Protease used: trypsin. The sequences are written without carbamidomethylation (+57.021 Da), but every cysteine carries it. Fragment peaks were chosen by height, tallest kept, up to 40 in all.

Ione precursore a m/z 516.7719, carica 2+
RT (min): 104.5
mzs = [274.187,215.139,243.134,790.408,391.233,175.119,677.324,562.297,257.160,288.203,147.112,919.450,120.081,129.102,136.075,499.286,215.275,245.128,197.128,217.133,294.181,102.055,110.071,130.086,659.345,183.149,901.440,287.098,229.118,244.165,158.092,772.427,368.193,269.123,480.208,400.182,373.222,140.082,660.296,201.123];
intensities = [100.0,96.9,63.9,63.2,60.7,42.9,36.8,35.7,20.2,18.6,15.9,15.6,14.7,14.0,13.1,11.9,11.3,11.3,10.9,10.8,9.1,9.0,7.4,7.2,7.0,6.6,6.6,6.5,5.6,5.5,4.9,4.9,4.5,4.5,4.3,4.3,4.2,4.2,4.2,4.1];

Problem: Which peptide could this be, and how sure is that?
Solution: LELDGNPFK (very strong)

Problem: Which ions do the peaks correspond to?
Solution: 102.055 imm E | 120.081 imm F | 129.102 y1-H2O+ | 130.086 y1-NH3+ | 147.112 y1+ | 201.123 int(LD-CO) | 215.139 a2+ | 217.133 int(PF-CO) | 229.118 int(LD) | 243.134 b2+ | 245.128 int(PF) | 269.123 int(GNP) | 287.098 int(DGN) | 294.181 y2+ | 373.222 y3-H2O+ | 391.233 y3+ | 400.182 int(LDGN) | 562.297 y5+ | 660.296 y6-NH3+ | 677.324 y6+ | 790.408 y7+ | 901.440 y8-H2O+ | 919.450 y8+

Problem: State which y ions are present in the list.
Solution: y1, y2, y3, y5, y6, y7 and y8.

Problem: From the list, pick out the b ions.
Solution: b2.

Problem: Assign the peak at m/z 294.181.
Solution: The ion y2+ accounts for m/z 294.181: the last 2 residues (FK), charge 1+.

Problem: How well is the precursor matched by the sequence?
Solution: Error in ppm: +0.5 (calculated m/z 516.7717).